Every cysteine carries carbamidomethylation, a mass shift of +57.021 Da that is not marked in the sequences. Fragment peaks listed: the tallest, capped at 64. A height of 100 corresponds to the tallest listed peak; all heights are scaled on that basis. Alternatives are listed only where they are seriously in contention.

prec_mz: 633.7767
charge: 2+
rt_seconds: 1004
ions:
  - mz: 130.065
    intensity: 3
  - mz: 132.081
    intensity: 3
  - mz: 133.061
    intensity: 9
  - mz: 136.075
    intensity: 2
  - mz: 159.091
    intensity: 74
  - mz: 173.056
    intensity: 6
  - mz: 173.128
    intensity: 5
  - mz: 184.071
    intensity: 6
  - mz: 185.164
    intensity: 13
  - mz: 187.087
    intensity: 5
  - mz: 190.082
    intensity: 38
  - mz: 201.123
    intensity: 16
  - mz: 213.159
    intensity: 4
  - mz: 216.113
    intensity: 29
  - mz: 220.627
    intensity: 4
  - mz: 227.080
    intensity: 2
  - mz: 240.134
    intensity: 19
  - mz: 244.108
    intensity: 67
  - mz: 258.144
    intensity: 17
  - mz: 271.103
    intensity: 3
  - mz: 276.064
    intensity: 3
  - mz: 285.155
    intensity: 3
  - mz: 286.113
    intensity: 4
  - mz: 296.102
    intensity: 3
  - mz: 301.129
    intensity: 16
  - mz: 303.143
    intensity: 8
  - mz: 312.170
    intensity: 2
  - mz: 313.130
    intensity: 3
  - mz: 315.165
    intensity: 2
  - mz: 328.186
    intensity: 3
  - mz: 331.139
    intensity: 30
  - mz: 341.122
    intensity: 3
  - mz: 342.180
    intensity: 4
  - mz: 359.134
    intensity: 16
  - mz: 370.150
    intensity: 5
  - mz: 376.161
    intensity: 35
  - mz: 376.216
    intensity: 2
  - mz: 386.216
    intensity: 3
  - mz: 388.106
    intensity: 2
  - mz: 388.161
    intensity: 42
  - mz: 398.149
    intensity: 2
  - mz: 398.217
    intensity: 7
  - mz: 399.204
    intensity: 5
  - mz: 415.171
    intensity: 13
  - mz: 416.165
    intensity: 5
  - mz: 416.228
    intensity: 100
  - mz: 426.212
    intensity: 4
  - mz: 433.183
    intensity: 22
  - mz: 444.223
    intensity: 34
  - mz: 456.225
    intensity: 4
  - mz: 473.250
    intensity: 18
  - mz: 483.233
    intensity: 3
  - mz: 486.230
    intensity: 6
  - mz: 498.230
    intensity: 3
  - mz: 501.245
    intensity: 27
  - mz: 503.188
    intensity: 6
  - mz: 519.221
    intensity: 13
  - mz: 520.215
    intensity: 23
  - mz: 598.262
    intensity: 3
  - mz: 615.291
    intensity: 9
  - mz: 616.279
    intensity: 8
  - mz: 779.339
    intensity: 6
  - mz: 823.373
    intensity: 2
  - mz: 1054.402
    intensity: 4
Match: LVDCPYPCDK, probability 0.85
PTMs: only the fixed ones
Formula: C54H83N13O18S2
Monoisotopic mass: 1265.5420 Da
Matched intensity: 5%
Bonds covered: 4 of 9
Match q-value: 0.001
Peak labels: a2 (185.16) | y4 (519.22) | y6 (779.34) | b2 (213.16) | y8 (1054.40) | b3 (328.19) | imm(Y) (136.08)

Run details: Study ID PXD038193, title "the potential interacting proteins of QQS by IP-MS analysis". Sampled organism(s): Arabidopsis thaliana. Anthers at flower stages 12-15 were collected; proteins were immunoprecipitated via the FLAG or GFP tag and analysed by LC-MS/MS on an LTQ instrument. Sample conditions: material: anthers; time: flower stage 12-15; genotype: QQS overexpression (35S:QQS-Flag); extract: anti-FLAG immunoprecipitation. Proteins were cut into peptides with trypsin. Precursors were fragmented using HCD; instrument: LTQ.